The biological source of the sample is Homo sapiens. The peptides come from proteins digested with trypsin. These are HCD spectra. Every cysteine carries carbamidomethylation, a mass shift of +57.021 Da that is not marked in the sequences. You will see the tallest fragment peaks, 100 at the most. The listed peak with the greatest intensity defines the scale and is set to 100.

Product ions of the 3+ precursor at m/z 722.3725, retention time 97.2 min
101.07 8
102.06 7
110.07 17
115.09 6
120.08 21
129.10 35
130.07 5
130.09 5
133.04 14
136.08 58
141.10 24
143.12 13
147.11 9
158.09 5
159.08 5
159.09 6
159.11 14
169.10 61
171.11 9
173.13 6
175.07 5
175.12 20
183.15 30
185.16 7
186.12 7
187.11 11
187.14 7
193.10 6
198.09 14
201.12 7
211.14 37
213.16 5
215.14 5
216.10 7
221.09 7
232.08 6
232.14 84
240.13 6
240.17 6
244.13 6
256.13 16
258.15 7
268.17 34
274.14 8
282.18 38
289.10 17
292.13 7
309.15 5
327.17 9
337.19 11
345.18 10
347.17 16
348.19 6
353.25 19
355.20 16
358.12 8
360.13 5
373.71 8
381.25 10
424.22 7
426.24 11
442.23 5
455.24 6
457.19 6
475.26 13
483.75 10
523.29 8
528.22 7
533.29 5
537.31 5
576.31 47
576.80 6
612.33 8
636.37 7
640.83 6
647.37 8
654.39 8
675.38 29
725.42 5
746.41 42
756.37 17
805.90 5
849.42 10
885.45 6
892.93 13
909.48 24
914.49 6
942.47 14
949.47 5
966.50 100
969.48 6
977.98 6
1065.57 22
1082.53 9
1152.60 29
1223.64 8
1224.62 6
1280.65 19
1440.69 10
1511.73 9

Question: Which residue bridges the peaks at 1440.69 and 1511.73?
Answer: A difference of 71.04 is observed; it matches alanine (A), residue mass 71.04.

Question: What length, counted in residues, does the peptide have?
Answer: Number of residues: 22.

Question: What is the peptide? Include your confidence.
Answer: LPAVSSVACGASVGYAVTKDGR
Certainty: confident

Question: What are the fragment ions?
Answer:
  133.04 imm. C(cam)
  136.08 imm. Y
  141.10 internal PA-CO
  143.12 internal AV-CO
  158.09 y1-NH3
  159.08 internal AS
  159.11 internal VS-CO
  169.10 internal PA
  171.11 internal AV
  173.13 internal VT-CO
  175.07 internal SS
  175.12 y1
  183.15 a2
  187.11 internal VS
  193.10 internal GY-CO
  198.09 internal GAS-H2O
  201.12 internal VT
  211.14 b2
  216.10 internal GAS
  221.09 internal GY
  232.08 internal AC
  232.14 y2
  240.13 internal AVS-H2O
  244.13 internal KD
  256.13 internal VSS-H2O
  258.15 internal AVS
  268.17 internal PAV
  274.14 internal VSS
  282.18 b3
  289.10 internal ACG
  292.13 internal GYA
  327.17 internal TKD-H2O
  345.18 internal TKD
  347.17 y3
  353.25 a4
  355.20 internal PAVS
  360.13 internal ACGA
  373.71 y7(2+)
  381.25 b4
  442.23 internal PAVSS
  455.24 y8(2+)
  475.26 y4
  483.75 y9(2+)
  533.29 y10(2+)
  537.31 b6-H2O
  576.31 y5
  576.80 y11(2+)
  636.37 b7-H2O
  640.83 y13(2+)
  675.38 y6
  725.42 b8
  746.41 y7
  756.37 y15(2+)
  805.90 y16(2+)
  849.42 y17(2+)
  885.45 b9
  892.93 y18(2+)
  909.48 y8
  942.47 b10
  949.47 y9-NH3
  966.50 y9
  969.48 y20-NH3(2+)
  977.98 y20(2+)
  1065.57 y10
  1082.53 b12-H2O
  1152.60 y11
  1223.64 y12
  1280.65 y13
  1440.69 y14
  1511.73 y15

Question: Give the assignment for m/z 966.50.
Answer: mz=966.50; ion=y9; description=the last 9 residues (GYAVTKDGR), charge 1+